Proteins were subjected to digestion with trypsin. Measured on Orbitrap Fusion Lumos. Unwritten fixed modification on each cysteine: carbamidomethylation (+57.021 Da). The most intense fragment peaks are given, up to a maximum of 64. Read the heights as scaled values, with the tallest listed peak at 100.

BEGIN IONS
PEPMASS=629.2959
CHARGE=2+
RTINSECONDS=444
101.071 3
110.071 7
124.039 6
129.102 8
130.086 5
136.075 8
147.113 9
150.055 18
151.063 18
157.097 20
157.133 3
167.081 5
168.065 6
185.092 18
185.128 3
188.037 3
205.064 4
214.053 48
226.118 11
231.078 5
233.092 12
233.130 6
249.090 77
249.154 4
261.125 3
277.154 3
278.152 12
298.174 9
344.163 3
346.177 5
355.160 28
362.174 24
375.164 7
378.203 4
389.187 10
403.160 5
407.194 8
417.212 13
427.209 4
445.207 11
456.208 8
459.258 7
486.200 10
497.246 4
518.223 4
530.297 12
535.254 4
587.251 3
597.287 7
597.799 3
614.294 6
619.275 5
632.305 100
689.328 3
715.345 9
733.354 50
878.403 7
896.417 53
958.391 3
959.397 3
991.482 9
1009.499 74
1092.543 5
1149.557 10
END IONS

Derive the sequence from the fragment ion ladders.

The precursor sits at m/z 629.2959 with charge 2+, so the neutral mass is 1256.577 Da.

y ions: C-terminus first, starting mass water plus a proton (19.018):
y1 147.113: +128.095 = K
y2 278.152: +131.039 = M
y3 407.194: +129.042 = E
y4 535.254: +128.060 = Q
y5 632.305: +97.051 = P
y6 733.354: +101.049 = T
y7 896.417: +163.063 = Y
y8 1009.499: +113.082 = L/I
Last y ion to whole peptide (MH+): 248.09 = possibly M(+15.99) + T

b ladder, read from the N-terminal end, beginning with a proton (1.007):
b2 249.090: +248.083 = possibly M(+15.99) + T
b3 362.174: +113.084 = L/I

From these steps alone: <gap 248.083>LYTPQEMK. L is written for L/I.

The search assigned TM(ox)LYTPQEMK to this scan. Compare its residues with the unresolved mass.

Gap 248.083 -> TM(ox) (248.083)
Calculated mass 1256.578 Da; observed 1256.577 Da.

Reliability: almost certain
Peak annotations: y1 at 147.113 | y2 at 278.152 | y3 at 407.194 | y4 at 535.254 | y5 at 632.305 | y6 at 733.354 | y7 at 896.417 | y8 at 1009.499 | b2 at 249.090 | b3 at 362.174 | y1-H2O at 129.102 | y1-NH3 at 130.086 | y2-NH3 at 261.125 | y3-H2O at 389.187 | y4-NH3 at 518.223 | y5-H2O at 614.294 | y6-H2O at 715.345 | y7-H2O at 878.403 | y8-H2O at 991.482 | y9-CH4SO at 1092.543 | b2-CH4SO at 185.092 | b2-H2O at 231.078 | b3-CH4SO at 298.174 | b3-H2O at 344.163 | int PQ at 226.118 | int LY at 277.154 | int PQE at 355.160 | int LYT at 378.203 | int TPQE at 456.208 | int PQEM at 486.200 | imm(Q) at 101.071 | imm(Y) at 136.075